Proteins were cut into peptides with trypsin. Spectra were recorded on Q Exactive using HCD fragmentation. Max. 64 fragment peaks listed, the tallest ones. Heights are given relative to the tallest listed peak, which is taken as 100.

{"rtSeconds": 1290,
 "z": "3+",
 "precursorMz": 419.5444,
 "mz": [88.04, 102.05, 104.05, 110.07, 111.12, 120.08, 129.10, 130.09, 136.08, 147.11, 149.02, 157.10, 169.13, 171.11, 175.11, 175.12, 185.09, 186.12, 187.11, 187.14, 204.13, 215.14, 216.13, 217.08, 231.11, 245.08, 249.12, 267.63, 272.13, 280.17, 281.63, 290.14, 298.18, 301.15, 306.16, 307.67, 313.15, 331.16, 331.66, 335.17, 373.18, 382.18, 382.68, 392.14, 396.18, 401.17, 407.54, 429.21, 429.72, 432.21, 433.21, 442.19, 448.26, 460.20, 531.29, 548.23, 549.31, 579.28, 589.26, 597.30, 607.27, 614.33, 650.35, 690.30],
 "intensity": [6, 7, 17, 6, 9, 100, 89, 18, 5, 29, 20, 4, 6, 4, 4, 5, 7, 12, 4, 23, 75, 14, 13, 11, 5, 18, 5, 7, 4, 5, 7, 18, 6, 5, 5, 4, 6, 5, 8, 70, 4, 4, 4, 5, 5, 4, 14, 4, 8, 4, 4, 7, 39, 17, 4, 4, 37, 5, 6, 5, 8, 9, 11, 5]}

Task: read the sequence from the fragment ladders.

Precursor record: m/z 419.5444 | charge 3+ | neutral mass 1255.611 Da.

Starting from water plus a proton (19.018), the y series reads from the C-terminus:
y1 147.11: +128.09 = K
y2 204.13: +57.02 = G
y3 335.17: +131.04 = M
y4 448.26: +113.09 = L/I
y5 549.31: +101.05 = T
y6 650.35: +101.04 = T
Subtracting the last y ion from MH+: 606.27 = a gap, left open

b series read N-terminus first; origin at a proton (1.007):
b2 216.13: +215.12 = a gap (could be K + S, in either order)
b3 331.16: +115.03 = D
b4 460.20: +129.04 = E
b5 607.27: +147.07 = F

These singly charged ions give only part of the sequence: <215.12>DEFTTLMGK. Mass does not tell L from I, so L stands for either.

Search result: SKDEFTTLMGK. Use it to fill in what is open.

215.12 = SK (calculated 215.127)
Its calculated mass is 1255.612 Da, and the precursor gives 1255.611.

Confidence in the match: 0.99
Annotated peaks:
88.04	D immonium
102.05	E immonium
104.05	M immonium
120.08	F immonium
129.10	y1-H2O
130.09	y1-NH3
147.11	y1
186.12	y2-H2O
187.11	y2-NH3
187.14	internal TL-CO
204.13	y2
215.14	internal TL
216.13	b2
217.08	internal DE-CO
231.11	internal FT-H2O
245.08	internal DE
249.12	internal FT
313.15	b3-H2O
331.16	b3
335.17	y3
392.14	internal DEF
396.18	b7-H2O^2
432.21	a4
442.19	b4-H2O
448.26	y4
460.20	b4
531.29	y5-H2O
549.31	y5
579.28	a5
589.26	b5-H2O
607.27	b5
650.35	y6
690.30	b6-H2O